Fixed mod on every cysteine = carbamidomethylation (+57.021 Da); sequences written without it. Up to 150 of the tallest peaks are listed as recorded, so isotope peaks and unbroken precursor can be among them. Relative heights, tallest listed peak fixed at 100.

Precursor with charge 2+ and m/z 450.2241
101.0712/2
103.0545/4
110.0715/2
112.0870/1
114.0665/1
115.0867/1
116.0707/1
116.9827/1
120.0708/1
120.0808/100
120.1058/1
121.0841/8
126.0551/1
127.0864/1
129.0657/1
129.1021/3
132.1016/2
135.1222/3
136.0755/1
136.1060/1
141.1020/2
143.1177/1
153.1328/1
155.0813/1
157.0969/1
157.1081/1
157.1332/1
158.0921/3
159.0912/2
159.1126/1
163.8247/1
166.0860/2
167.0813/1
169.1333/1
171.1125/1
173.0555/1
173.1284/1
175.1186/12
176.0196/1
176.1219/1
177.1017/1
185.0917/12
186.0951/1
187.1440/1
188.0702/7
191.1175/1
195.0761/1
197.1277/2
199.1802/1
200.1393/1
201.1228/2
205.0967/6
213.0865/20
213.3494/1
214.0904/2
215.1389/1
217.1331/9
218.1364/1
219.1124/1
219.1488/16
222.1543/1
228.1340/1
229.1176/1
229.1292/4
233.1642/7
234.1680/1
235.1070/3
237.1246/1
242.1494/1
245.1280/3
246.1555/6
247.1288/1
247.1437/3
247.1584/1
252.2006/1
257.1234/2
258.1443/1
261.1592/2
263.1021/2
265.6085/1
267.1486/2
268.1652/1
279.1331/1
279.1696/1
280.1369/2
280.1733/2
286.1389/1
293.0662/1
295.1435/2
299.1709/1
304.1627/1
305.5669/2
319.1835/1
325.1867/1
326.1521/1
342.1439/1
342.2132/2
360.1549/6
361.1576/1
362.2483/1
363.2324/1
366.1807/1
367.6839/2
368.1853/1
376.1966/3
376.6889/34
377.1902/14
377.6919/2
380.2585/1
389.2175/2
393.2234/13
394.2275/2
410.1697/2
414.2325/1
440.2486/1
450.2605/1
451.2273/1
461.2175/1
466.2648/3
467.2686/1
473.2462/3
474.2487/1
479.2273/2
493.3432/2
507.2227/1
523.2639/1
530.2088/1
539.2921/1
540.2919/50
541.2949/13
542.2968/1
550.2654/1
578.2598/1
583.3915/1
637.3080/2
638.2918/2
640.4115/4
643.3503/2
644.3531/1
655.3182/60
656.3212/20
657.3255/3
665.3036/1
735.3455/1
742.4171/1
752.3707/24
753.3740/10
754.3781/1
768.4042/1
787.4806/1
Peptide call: FPDFFAR (99%)
PTMs: none | Elemental formula: C45H58N10O10 | Monoisotopic mass: 898.4337 Da | Backbone bonds with an ion: 6 of 6 | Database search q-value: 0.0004 | Protein: Myeloblastin (Prtn3, Q61096) | Protein positions: 231-237 | Peptide ends: one end was not made by the enzyme
Peaks accounted for: 120.0808 immonium F, 655.3182 y_5, 540.2919 y_4, 376.6889 y_6++, 752.3707 y_6, 213.0865 int(PD), 656.3212 y_5 isotope, 377.1902 y_6++ isotope, 393.2234 y_3, 541.2949 y_4 isotope, 175.1186 y_1, 185.0917 int(PD-CO), 753.3740 y_6 isotope, 217.1331 a_2, 121.0841 immonium F isotope, 360.1549 b_3, 246.1555 y_2, 229.1292 y_2-NH3, 245.1280 b_2, 376.1966 y_3-NH3, 235.1070 int(DF-CO), 158.0921 y_1-NH3, 657.3255 y_5 2nd isotope, 394.2275 y_3 isotope, 263.1021 int(DF), 638.2918 y_5-NH3, 295.1435 int(FF), 377.6919 y_6++ 2nd isotope, 367.6839 y_6-H2O++, 267.1486 int(FF-CO), 214.0904 int(PD) isotope, 410.1697 int(DFF), 479.2273 a_4, 637.3080 y_5-H2O, 542.2968 y_4 2nd isotope, 507.2227 b_4, 523.2639 y_4-NH3, 754.3781 y_6 2nd isotope, 218.1364 a_2 isotope, 186.0951 int(PD-CO) isotope, 219.1124 int(FA), 368.1853 y_6-H2O++ isotope, 735.3455 y_6-NH3, 361.1576 b_3 isotope, 342.1439 b_3-H2O, 157.1081 y_1-H2O, 191.1175 int(FA-CO), 112.0870 immonium R-NH3, 578.2598 int(PDFFA), 176.1219 y_1 isotope, 366.1807 int(FFA), 247.1584 y_2 isotope

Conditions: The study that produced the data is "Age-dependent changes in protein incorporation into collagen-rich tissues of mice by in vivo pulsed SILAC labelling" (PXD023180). organism=Mus musculus. Experimental condition: treatment: pulsed SILAC heavy lysine diet. Proteins were digested with trypsin. Fragmentation technique: HCD.